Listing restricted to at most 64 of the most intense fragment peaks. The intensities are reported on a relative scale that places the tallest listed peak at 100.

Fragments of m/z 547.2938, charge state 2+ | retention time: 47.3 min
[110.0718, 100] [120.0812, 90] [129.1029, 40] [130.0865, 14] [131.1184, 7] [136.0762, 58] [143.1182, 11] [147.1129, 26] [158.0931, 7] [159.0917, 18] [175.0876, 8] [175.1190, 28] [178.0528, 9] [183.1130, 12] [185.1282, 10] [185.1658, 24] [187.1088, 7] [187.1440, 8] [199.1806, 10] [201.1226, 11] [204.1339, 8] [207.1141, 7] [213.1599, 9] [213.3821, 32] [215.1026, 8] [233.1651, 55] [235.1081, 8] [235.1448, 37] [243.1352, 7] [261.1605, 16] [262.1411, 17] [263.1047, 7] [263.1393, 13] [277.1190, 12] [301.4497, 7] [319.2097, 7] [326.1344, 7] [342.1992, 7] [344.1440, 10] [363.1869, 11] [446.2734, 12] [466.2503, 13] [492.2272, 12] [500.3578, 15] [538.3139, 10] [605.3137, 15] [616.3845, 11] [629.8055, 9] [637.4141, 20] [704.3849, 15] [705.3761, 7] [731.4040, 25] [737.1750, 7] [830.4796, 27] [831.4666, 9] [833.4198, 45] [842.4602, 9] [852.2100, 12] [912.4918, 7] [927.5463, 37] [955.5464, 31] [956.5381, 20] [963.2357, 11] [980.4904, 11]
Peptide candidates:
- LFEVIETDK, probability 99%
Chemical formula: C50H80N10O17
Theoretical neutral mass: 1092.5703 Da
Share of listed intensity explained: 33%
Measured neutral mass: 1092.573 Da
Residues whose order the peaks leave open: none
Fragment ions:
[110.0718, 100] [?] [120.0812, 90] [imm(F)] [129.1029, 40] [y1-H2O] [130.0865, 14] [y1-NH3] [131.1184, 7] [?] [136.0762, 58] [?] [143.1182, 11] [?] [147.1129, 26] [y1] [158.0931, 7] [?] [159.0917, 18] [?] [175.0876, 8] [?] [175.1190, 28] [?] [178.0528, 9] [?] [183.1130, 12] [?] [185.1282, 10] [?] [185.1658, 24] [?] [187.1088, 7] [?] [187.1440, 8] [?] [199.1806, 10] [?] [201.1226, 11] [?] [204.1339, 8] [?] [207.1141, 7] [?] [213.1599, 9] [?] [213.3821, 32] [?] [215.1026, 8] [?] [233.1651, 55] [a2] [235.1081, 8] [?] [235.1448, 37] [?] [243.1352, 7] [?] [261.1605, 16] [b2] [262.1411, 17] [y2] [263.1047, 7] [?] [263.1393, 13] [?] [277.1190, 12] [?] [301.4497, 7] [?] [319.2097, 7] [?] [326.1344, 7] [?] [342.1992, 7] [?] [344.1440, 10] [?] [363.1869, 11] [y3] [446.2734, 12] [?] [466.2503, 13] [?] [492.2272, 12] [y4] [500.3578, 15] [?] [538.3139, 10] [?] [605.3137, 15] [y5] [616.3845, 11] [?] [629.8055, 9] [?] [637.4141, 20] [?] [704.3849, 15] [y6] [705.3761, 7] [?] [731.4040, 25] [b6] [737.1750, 7] [?] [830.4796, 27] [?] [831.4666, 9] [?] [833.4198, 45] [y7] [842.4602, 9] [?] [852.2100, 12] [?] [912.4918, 7] [?] [927.5463, 37] [?] [955.5464, 31] [?] [956.5381, 20] [?] [963.2357, 11] [?] [980.4904, 11] [y8]

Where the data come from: The sample analysed here came from Danio rerio. Conditions of this sample: material: gastrointestinal tract. The protein sample was treated with trypsin for digestion. The peptide ions were fragmented by HCD; the mass spectrometer was Q Exactive HF.